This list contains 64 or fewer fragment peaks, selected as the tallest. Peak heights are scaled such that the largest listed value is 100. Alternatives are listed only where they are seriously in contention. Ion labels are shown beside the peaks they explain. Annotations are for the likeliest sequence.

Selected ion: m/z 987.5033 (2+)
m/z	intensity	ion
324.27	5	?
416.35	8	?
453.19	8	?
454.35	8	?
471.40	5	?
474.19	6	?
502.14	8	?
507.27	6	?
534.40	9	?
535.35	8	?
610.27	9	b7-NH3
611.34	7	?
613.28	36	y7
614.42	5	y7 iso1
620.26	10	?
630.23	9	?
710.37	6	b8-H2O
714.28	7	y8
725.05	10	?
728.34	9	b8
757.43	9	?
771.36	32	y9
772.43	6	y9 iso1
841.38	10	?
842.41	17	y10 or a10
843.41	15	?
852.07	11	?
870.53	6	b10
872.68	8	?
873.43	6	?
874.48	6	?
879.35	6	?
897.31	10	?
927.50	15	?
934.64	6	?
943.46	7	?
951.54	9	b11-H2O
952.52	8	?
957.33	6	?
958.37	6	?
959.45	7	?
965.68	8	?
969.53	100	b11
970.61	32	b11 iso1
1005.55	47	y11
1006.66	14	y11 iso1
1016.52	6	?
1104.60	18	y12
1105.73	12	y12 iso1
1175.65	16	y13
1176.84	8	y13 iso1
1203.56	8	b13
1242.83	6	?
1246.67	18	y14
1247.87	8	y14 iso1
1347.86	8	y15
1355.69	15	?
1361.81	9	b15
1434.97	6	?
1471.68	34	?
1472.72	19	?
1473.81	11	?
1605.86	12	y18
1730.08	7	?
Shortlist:
1) PTGIGNSTAAVYAGTPGAGGVR, probability 99%
Elemental formula: C84H136N26O29; Calculated monoisotopic mass: 1972.9967 Da; Precursor error: -2.3 ppm; Intensity explained: 56%; Bonds covered: 9 of 21; Precursor neutral mass: 1972.992 Da; Stretches of unproven order: P1-I4, G5-S7, Y12-A13, P16-R22

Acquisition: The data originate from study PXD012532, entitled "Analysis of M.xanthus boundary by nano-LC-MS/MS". Sample from Myxococcus xanthus DK 1622. Experimental condition: strain: DK1622; material: colony cells from interaction zone; medium: CTT agar (1.5%); pairing: wild type with wild type (non-boundary); genotype: wild type. Digested with trypsin. Instrument and fragmentation method: LTQ Orbitrap Velos, CID. Expect fragment mass errors of up to 0.5 m/z.